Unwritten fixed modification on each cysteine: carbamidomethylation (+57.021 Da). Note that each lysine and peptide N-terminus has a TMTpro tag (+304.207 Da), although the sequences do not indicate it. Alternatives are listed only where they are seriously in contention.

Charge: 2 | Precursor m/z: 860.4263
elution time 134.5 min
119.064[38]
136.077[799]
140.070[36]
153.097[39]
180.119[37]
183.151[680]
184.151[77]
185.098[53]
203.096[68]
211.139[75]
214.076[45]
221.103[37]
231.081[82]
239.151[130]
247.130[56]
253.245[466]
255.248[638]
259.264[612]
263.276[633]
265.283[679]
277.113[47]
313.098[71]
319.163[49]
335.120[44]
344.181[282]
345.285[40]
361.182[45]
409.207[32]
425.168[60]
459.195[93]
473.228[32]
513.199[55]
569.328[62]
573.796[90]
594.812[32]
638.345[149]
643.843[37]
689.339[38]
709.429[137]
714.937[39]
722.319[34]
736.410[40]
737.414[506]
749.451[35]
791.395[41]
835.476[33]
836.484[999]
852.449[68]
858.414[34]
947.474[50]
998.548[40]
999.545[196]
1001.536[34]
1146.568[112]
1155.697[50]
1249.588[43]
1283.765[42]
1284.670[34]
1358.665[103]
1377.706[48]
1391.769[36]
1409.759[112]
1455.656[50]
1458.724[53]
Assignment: GFEVVYM[Oxidation]TEPID
P(correct): 0.99
Other candidates: none
PTMs: oxidation on M7
Chemical formula: C72[13C]7H119N13[15N]2O25S
Calculated mass: 1718.8398 Da
Precursor error: -1.0 ppm
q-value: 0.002
From protein: Heat shock protein 90 alpha (cytosolic), class B member 1 (LOC100754792, A0A8C2MUK8)
Organism: Cricetulus griseus
Termini: one end was not made by the enzyme
Peaks accounted for:
136.077,imm Y
247.130,y2
344.181,y3
473.228,y4
638.345,b3
737.414,b4
836.484,b5
999.545,b6
1146.568,b7
1358.665,b9-H2O

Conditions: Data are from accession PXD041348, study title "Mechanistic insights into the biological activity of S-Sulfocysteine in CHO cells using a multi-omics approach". The sample was sourced from Cricetulus griseus. The sample: run type: fraction series; strain: CHO-K1 GS; material: cells; extract: tryptic peptides, high pH reversed-phase fraction; fraction: fraction 2. Peptides were produced with trypsin as the protease. The measurements were made on timsTOF Pro.